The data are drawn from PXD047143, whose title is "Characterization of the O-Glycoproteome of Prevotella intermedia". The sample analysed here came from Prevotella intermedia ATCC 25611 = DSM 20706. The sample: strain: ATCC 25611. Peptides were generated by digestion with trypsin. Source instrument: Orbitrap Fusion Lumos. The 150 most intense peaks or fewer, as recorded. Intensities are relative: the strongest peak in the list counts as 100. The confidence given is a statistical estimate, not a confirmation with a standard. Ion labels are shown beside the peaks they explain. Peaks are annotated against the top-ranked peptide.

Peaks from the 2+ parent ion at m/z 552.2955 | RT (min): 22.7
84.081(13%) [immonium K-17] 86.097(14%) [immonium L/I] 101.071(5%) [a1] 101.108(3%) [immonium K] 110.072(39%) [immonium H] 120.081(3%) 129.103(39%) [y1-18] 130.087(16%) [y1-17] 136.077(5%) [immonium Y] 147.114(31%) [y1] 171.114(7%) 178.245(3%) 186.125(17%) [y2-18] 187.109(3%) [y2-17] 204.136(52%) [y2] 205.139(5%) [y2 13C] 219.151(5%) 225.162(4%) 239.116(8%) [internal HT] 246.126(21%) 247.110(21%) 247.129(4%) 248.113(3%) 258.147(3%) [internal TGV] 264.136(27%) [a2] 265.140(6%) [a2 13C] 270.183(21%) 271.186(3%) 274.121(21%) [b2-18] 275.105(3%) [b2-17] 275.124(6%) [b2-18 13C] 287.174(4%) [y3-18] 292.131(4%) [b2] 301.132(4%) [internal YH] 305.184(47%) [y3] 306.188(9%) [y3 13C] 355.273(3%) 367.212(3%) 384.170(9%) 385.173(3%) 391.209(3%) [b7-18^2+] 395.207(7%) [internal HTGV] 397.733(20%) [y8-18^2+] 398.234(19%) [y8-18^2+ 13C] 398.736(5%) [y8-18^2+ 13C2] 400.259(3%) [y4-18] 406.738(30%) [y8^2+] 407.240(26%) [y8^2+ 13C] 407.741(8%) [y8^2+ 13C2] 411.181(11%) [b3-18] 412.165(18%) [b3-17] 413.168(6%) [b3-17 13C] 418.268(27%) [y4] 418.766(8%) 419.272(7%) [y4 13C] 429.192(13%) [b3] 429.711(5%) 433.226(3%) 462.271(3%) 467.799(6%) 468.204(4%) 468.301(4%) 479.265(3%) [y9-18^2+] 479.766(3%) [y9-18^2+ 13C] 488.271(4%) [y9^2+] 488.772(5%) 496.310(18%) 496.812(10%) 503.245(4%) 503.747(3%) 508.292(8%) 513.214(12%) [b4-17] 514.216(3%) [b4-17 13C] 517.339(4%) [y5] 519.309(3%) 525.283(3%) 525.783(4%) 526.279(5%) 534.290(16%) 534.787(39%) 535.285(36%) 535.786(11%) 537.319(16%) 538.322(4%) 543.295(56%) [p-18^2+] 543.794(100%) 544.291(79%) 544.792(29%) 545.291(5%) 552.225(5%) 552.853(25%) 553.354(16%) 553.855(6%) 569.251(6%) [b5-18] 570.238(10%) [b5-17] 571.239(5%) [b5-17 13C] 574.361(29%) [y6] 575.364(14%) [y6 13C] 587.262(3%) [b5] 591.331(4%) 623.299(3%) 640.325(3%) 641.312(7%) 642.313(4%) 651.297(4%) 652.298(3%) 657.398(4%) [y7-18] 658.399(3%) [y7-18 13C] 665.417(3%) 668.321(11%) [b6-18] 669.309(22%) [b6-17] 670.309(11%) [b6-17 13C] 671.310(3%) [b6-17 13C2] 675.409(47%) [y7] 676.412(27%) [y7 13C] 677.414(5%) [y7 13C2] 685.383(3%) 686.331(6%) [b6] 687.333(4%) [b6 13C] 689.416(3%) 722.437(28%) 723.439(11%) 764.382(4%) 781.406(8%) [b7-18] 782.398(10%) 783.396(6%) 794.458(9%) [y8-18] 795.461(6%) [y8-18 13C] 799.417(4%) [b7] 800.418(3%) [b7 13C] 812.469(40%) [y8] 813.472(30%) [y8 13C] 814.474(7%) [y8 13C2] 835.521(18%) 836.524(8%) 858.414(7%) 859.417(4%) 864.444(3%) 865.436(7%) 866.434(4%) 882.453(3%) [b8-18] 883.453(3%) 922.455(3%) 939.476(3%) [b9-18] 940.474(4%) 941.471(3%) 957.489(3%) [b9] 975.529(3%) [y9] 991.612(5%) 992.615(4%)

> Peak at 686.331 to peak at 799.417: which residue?
Gap of 113.086 observed, consistent with residue mass 113.084 for leucine or isoleucine (L/I).

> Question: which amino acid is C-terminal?
Lysine, symbol K.

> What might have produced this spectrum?
  QYHTGVLTGK: secure
Probably co-isolated: IGVLGKPHGVK/2 at m/z 552.85, with b2 171.114, b3 270.183, y5 537.319, y6 665.417, y7 722.437, y8 835.521, y10 991.612